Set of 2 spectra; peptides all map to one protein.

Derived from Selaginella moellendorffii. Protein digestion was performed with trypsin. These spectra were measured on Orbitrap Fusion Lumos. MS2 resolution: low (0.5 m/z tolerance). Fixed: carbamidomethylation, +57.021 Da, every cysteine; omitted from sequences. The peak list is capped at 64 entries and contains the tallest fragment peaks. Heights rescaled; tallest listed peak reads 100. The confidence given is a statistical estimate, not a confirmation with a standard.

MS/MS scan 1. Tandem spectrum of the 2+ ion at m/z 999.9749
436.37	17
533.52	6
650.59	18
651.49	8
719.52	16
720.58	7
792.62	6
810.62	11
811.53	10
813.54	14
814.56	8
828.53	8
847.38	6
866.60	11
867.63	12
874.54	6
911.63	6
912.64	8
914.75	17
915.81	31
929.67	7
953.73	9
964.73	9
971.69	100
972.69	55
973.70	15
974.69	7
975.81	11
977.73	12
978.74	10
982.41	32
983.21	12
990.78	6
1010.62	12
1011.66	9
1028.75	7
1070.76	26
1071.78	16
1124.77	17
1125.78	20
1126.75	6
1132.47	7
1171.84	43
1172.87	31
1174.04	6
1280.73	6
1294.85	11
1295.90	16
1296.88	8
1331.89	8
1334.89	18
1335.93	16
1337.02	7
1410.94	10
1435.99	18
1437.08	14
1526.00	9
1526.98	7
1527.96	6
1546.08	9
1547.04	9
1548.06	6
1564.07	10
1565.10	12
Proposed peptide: SSNFQTYTVGTYTISSSR (very strong, 99%)
Peak labels:
971.69  y9
972.69  y9 iso1
1171.84  y11
1172.87  y11 iso1
1070.76  y10
1435.99  y13
1334.89  y12
650.59  y6
914.75  y8
436.37  y4 or b4
1335.93  y12 iso1
1071.78  y10 iso1
813.54  y7
1437.08  y13 iso1
1010.62  b9-H2O
810.62  b7-H2O
1564.07  y14 or b14
953.73  y9-H2O
828.53  b7
912.64  b8-NH3
814.56  y7 iso1
651.49  y6 iso1
1028.75  b9
929.67  b8
911.63  b8-H2O

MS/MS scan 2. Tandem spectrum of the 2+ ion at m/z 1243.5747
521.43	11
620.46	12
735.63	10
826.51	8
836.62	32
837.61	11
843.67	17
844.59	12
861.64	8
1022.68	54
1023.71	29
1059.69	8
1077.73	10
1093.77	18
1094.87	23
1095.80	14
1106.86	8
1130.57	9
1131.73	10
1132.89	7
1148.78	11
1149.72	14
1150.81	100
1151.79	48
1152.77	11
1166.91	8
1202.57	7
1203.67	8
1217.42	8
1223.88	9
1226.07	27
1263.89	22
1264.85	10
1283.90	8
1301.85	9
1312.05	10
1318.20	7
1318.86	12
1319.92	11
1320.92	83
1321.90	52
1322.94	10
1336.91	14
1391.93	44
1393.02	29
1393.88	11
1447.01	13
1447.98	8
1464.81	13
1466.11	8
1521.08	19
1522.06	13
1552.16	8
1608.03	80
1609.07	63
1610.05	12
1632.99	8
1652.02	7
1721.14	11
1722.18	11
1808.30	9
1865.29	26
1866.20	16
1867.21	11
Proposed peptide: EGSNSFGSISEAGLGAWTDVTGSTR (very strong, 99%)
Peak labels:
1150.81  y11
1320.92  y13
1608.03  y16
1609.07  y16 iso1
1022.68  y9
1321.90  y13 iso1
1151.79  y11 iso1
1391.93  y14
836.62  y8
1023.71  y9 iso1
1393.02  y14 iso1
1865.29  y19
1263.89  y12
1521.08  y15
1093.77  y10
1866.20  y19 iso1
1149.72  b12-NH3
1336.91  b14
1464.81  b16
1522.06  y15 iso1
620.46  y6
1318.86  b14-H2O
1319.92  b14-H2O iso1
1722.18  y17 iso1
1393.88  b15
1721.14  y17
837.61  y8 iso1
521.43  y5
1148.78  b12-H2O
1077.73  b11-H2O
735.63  y7
1264.85  y12 iso1
1223.88  b13
861.64  b9-H2O
1632.99  b17-H2O

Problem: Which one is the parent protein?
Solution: DUF5077 domain-containing protein (SELMODRAFT_441509, D8RK59).

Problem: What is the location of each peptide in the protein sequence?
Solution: EGSNSFGSISEAGLGAWTDVTGSTR (17-41), SSNFQTYTVGTYTISSSR (86-103).

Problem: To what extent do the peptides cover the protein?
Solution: In residues: 43 of 404, or 11%.